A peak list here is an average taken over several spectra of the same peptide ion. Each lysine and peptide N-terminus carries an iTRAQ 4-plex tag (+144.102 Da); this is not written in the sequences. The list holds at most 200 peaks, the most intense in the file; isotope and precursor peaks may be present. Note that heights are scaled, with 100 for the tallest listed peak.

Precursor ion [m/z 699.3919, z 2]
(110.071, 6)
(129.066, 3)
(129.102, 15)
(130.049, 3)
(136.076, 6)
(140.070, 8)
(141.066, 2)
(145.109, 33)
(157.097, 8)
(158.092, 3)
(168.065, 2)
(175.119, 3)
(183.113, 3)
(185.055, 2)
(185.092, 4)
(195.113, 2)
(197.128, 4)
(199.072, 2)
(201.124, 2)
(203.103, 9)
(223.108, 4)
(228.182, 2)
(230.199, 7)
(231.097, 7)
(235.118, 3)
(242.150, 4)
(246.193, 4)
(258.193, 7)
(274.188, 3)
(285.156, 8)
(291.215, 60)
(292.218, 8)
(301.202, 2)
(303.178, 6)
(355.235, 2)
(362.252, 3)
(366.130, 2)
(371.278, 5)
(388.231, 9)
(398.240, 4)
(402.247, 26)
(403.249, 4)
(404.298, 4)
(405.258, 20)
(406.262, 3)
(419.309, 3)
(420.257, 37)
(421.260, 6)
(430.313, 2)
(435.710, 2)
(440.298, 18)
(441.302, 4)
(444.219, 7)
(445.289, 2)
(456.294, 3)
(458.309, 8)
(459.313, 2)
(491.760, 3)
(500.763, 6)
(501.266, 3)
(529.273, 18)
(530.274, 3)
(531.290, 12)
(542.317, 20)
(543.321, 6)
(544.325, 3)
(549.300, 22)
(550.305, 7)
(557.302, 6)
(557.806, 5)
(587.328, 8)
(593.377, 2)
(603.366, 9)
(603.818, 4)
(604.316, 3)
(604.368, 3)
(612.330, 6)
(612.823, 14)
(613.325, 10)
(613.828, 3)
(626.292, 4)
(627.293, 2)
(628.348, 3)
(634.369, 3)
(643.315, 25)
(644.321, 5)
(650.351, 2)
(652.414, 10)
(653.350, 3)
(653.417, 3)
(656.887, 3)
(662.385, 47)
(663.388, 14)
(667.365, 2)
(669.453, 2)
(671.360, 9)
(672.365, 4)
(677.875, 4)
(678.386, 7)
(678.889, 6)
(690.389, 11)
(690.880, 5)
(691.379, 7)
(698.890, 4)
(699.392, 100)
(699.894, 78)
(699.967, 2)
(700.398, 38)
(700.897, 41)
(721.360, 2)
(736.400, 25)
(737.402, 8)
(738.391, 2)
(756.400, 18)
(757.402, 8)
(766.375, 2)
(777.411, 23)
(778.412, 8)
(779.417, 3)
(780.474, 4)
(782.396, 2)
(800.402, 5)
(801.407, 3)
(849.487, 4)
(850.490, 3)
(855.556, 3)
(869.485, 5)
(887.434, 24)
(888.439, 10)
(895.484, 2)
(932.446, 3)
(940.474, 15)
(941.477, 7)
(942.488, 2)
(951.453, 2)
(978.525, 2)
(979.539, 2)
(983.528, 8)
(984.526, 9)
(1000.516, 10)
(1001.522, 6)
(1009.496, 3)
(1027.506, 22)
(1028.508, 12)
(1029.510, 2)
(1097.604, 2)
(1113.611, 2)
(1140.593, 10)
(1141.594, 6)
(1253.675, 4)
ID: IISYDLEEK
Conf.: 99%
Formula: C58[13C]6H104N12[15N]2O20
Explained intensity: 59%
Bonds covered: 8 of 8
Order not shown by the fragments: none
Ions assigned: 699.392 = precursor²⁺, 699.894 = precursor²⁺+i, 291.215 = y1, 662.385 = y4, 700.897 = precursor²⁺+3i, 700.398 = precursor²⁺+2i, 420.257 = y2, 145.109 = whole tag, 402.247 = y2-H2O, 736.400 = b5, 777.411 = y5, 549.300 = y3, 1027.506 = y7, 440.298 = b3-H2O, 940.474 = y6, 663.388 = y4+i, 531.290 = y3-H2O, 1028.508 = y7+i, 690.389 = precursor-H2O²⁺, 1140.593 = y8, 603.366 = b4-H2O, 778.412 = y5+i, 458.309 = b3, 737.402 = b5+i, 292.218 = y1+i, 230.199 = a1, 258.193 = b1, 550.305 = y3+i, 941.477 = y6+i, 691.379 = precursor-NH3²⁺+i, 136.076 = immonium Y, 1141.594 = y8+i, 421.260 = y2+i, 371.278 = b2, 690.880 = precursor-NH3²⁺, 441.302 = b3-H2O+i, 849.487 = b6, 403.249 = y2-H2O+i, 604.368 = b4-H2O+i, 779.417 = y5+2i, 274.188 = y1-NH3, 1009.496 = y7-H2O, 850.490 = b6+i, 183.113 = internal-IS-H2O, 459.313 = b3+i, 366.130 = internal-SYD, 942.488 = y6+2i, 978.525 = b7, 979.539 = b7+i, 1029.510 = y7+2i, 430.313 = a3, 201.124 = internal-IS

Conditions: organism=Plasmodium falciparum. The spectra were recorded with HCD fragmentation.